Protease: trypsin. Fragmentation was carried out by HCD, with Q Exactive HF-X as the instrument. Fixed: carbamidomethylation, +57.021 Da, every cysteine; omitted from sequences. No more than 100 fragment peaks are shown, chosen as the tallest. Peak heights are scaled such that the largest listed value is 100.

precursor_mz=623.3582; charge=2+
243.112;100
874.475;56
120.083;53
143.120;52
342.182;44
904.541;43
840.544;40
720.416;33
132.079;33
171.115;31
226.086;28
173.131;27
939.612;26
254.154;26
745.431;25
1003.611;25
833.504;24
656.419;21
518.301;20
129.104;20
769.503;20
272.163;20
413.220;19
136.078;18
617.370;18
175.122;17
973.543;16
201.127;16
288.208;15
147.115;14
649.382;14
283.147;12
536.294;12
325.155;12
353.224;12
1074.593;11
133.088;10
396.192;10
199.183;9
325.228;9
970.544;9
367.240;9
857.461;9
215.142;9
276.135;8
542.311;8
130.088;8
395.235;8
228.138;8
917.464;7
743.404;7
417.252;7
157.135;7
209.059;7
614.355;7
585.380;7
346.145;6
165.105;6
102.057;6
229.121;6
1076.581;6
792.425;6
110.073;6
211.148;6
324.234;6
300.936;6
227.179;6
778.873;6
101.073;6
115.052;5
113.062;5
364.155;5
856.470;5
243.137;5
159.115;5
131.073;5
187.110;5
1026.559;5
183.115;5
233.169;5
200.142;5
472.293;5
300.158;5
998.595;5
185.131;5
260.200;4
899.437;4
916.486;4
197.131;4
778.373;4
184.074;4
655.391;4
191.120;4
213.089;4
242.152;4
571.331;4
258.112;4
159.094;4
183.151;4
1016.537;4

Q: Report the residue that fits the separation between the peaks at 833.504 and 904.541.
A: Gap 71.037: alanine (A), residue mass 71.037.

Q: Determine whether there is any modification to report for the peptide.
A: Yep: oxidation on M10.

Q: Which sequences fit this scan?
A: NQVAIALTLM(+15.99)R
Est. probability: 90%

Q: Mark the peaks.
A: 175.122 y1 | 536.294 y4 | 649.382 y5 | 720.416 y6 | 833.504 y7 | 417.252 y7 2+ | 904.541 y8 | 1003.611 y9 | 243.112 b2 | 342.182 b3 | 413.220 b4 | 472.293 y4-CH4SO | 585.380 y5-CH4SO | 656.419 y6-CH4SO | 769.503 y7-CH4SO | 840.544 y8-CH4SO | 939.612 y9-CH4SO | 226.086 b2-NH3 | 325.155 b3-NH3 | 396.192 b4-NH3 | 614.355 precursor-H2O 2+ | 101.073 immonium Q
Apparently also in the isolation window: GLTVEQVTELR [z=2] - 171.115 b2 | 272.163 b3 | 288.208 y2 | 518.301 y4 | 617.370 y5 | 745.431 y6 | 874.475 y7 | 973.543 y8 | 1074.593 y9